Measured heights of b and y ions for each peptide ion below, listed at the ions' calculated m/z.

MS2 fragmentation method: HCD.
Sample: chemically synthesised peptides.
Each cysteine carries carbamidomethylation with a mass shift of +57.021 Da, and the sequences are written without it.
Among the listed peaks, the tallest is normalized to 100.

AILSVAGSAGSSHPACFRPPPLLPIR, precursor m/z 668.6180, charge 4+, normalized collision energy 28
```
175.119: 3 [y1]
185.128: 35 [b2]
298.213: 12 [b3]
385.245: 8 [b4]
484.313: 2 [b5]
529.845: 1 [y9(2+)]
555.350: 2 [b6]
615.670: 1 [y16(3+)]
618.323: 3 [b14(2+)]
634.677: 8 [y17(3+)]
658.356: 10 [y18(3+)]
687.367: 10 [y19(3+)]
706.374: 62 [y20(3+)]
730.053: 100 [y21(3+)]
763.072: 34 [b23(3+)]
763.076: 34 [y22(3+)]
767.440: 23 [y13(2+)]
792.086: 50 [y23(3+)]
795.423: 2 [b24(3+)]
829.781: 36 [y24(3+)]
835.969: 6 [y14(2+)]
879.485: 5 [y15(2+)]
902.582: 1 [y8]
923.001: 5 [y16(2+)]
951.512: 10 [y17(2+)]
987.031: 7 [y18(2+)]
1030.547: 2 [y19(2+)]
1059.057: 6 [y20(2+)]
1094.576: 6 [y21(2+)]
```

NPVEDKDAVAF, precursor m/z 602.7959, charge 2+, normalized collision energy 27
```
166.086: 90 [y1]
212.103: 21 [b2]
237.123: 100 [y2]
311.171: 33 [b3]
336.192: 2 [y3]
399.685: 2 [b7(2+)]
435.204: 15 [b8(2+)]
440.214: 12 [b4]
484.738: 19 [b9(2+)]
497.248: 8 [y9(2+)]
520.256: 24 [b10(2+)]
545.774: 45 [y10(2+)]
555.241: 8 [b5]
650.351: 5 [y6]
683.336: 6 [b6]
765.378: 16 [y7]
798.363: 7 [b7]
869.400: 40 [b8]
894.420: 48 [y8]
968.468: 59 [b9]
993.489: 19 [y9]
1039.505: 26 [b10]
1090.542: 2 [y10]
```

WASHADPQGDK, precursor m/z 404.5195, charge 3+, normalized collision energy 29
```
147.113: 21 [y1]
262.140: 7 [y2]
272.640: 18 [y5(2+)]
319.161: 33 [y3]
383.169: 2 [b7(2+)]
434.201: 37 [y8(2+)]
447.220: 8 [y4]
477.717: 11 [y9(2+)]
513.236: 24 [y10(2+)]
544.273: 100 [y5]
553.252: 2 [b5]
659.299: 14 [y6]
668.279: 3 [b6]
730.337: 25 [y7]
765.331: 2 [b7]
867.396: 3 [y8]
```

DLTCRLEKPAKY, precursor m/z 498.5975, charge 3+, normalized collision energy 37
```
182.081: 45 [y1]
229.118: 34 [b2]
239.637: 8 [y4(2+)]
310.176: 61 [y2]
330.166: 6 [b3]
381.213: 11 [y3]
478.266: 45 [y4]
502.798: 3 [y8(2+)]
557.290: 3 [b9(2+)]
582.813: 24 [y9(2+)]
606.361: 13 [y5]
633.337: 100 [y10(2+)]
646.298: 11 [b5]
656.856: 6 [b11(2+)]
848.488: 3 [y7]
888.424: 13 [b7]
1016.519: 13 [b8]
```

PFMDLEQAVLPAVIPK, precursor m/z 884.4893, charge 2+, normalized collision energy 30
```
147.113: 14 [y1]
244.166: 100 [y2]
245.128: 35 [b2]
357.250: 23 [y3]
376.169: 13 [b3]
491.196: 43 [b4]
604.280: 17 [b5]
624.408: 37 [y6]
733.323: 24 [b6]
737.492: 18 [y7]
836.560: 16 [y8]
861.381: 15 [b7]
907.598: 24 [y9]
932.418: 18 [b8]
1031.487: 38 [b9]
1035.656: 25 [y10]
1144.571: 33 [b10]
1164.699: 23 [y11]
1312.661: 11 [b12]
1392.810: 11 [y13]
1523.850: 9 [y14]
1524.813: 7 [b14]
```

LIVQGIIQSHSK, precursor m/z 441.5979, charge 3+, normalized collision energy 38
```
147.113: 49 [y1]
227.175: 85 [b2]
234.145: 56 [y2]
350.193: 7 [y6(2+)]
371.204: 70 [y3]
458.236: 100 [y4]
511.324: 11 [b5]
586.294: 63 [y5]
699.378: 82 [y6]
812.462: 17 [y7]
869.484: 82 [y8]
```

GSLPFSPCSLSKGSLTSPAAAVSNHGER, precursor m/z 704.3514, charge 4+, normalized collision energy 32
```
145.061: 7 [b2]
175.119: 27 [y1]
181.095: 3 [y3(2+)]
249.625: 5 [y4(2+)]
258.145: 10 [b3]
304.162: 5 [y2]
306.646: 2 [y5(2+)]
350.162: 17 [y6(2+)]
355.198: 4 [b4]
361.183: 18 [y3]
370.188: 3 [y11(3+)]
399.199: 3 [y12(3+)]
399.696: 21 [y7(2+)]
435.215: 18 [y8(2+)]
470.733: 24 [y9(2+)]
498.242: 19 [y4]
502.266: 3 [b5]
506.252: 7 [y10(2+)]
554.778: 100 [y11(2+)]
561.292: 13 [y17(3+)]
590.303: 6 [y18(3+)]
598.294: 31 [y12(2+)]
612.285: 24 [y5]
631.316: 7 [b12(2+)]
648.818: 15 [y13(2+)]
686.351: 4 [b7]
699.317: 96 [y6]
703.343: 3 [b14(2+)]
705.360: 45 [y14(2+)]
710.352: 7 [y21(3+)]
742.703: 62 [y22(3+)]
748.876: 4 [y15(2+)]
759.885: 4 [b15(2+)]
771.713: 42 [y23(3+)]
777.387: 23 [y16(2+)]
798.385: 56 [y7]
810.409: 8 [b16(2+)]
820.736: 14 [y24(3+)]
841.434: 12 [y17(2+)]
853.087: 38 [y25(3+)]
869.422: 53 [y8]
884.950: 10 [y18(2+)]
940.460: 31 [y9]
985.008: 8 [y20(2+)]
1011.497: 19 [y10]
1065.024: 5 [y21(2+)]
1108.549: 47 [y11]
1113.550: 28 [y22(2+)]
1157.066: 16 [y23(2+)]
1195.581: 14 [y12]
1296.629: 7 [y13]
```